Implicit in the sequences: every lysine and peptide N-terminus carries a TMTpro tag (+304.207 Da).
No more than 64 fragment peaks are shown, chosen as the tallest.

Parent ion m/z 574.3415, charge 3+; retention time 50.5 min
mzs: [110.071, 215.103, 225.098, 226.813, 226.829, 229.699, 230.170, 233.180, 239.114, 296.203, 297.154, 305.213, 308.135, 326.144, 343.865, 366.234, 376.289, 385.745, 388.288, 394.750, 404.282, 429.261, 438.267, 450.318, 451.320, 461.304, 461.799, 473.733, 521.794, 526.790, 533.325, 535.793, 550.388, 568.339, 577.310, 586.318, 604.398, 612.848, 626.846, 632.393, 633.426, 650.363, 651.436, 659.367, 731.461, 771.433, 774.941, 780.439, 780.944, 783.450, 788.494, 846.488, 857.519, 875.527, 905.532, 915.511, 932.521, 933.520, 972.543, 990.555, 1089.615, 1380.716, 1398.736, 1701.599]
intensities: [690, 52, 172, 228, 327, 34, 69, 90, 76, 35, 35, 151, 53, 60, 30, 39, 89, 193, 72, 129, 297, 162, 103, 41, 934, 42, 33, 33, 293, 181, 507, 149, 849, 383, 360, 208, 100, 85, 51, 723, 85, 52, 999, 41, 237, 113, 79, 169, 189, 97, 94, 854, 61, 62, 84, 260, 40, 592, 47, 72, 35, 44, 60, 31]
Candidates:
- VEVVDSHTVK, 99%
Mods: only the fixed ones | Formula: C64[13C]14H131N15[15N]4O23 | Calculated mass: 1720.0016 Da | Precursor error: +0.6 ppm | Share of listed intensity explained: 81% | Bonds covered: 9 of 9 | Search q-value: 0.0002 | Protein: ABC-type Dipeptide transport protein, periplasmic (dppA, Q6MQU9) | Species: Bdellovibrio bacteriovorus | Order not fixed by the main ion series: none
Ion assignments: 451.320 [y(1)+ +K], 550.388 [y(2)+ +V], 651.436 [y(3)+ +T], 788.494 [y(4)+ +H], 394.750 [y(4)++], 875.527 [y(5)+ +S], 438.267 [y(5)++], 990.555 [y(6)+ +D], 1089.615 [y(7)+ +V], 659.367 [y(9)++ +EV], 404.282 [b(1)+ +V], 533.325 [b(2)+ +E], 632.393 [b(3)+ +V], 731.461 [b(4)+ +V], 846.488 [b(5)+ +D], 933.520 [b(6)+ +S], 535.793 [b(7)++ +H], 586.318 [b(8)++ +T], 633.426 [y(3)-H2O+], 385.745 [y(4)-H2O++], 857.519 [y(5)-H2O+], 429.261 [y(5)-H2O++], 972.543 [y(6)-H2O+], 650.363 [y(9)-H2O++], 915.511 [b(6)-H2O+], 526.790 [b(7)-H2O++], 577.310 [b(8)-H2O++], 626.846 [b(9)-H2O++], 376.289 [a(1)+], 604.398 [a(3)+], 568.339 [precursor-H2O+++], 215.103 [VD internal], 225.098 [SH internal], 239.114 [HT internal], 308.135 [SHT-H2O internal], 326.144 [SHT internal], 110.071 [imm(H)], 305.213 [whole tag]

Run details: The sample was sourced from Bdellovibrio bacteriovorus HD100. The sample: strain: HD100 and K-12 MG1655; material: cell pellet; genotype: wild type; medium: Ca/HEPES buffer. Protease used: trypsin. Spectra from Orbitrap Fusion Lumos.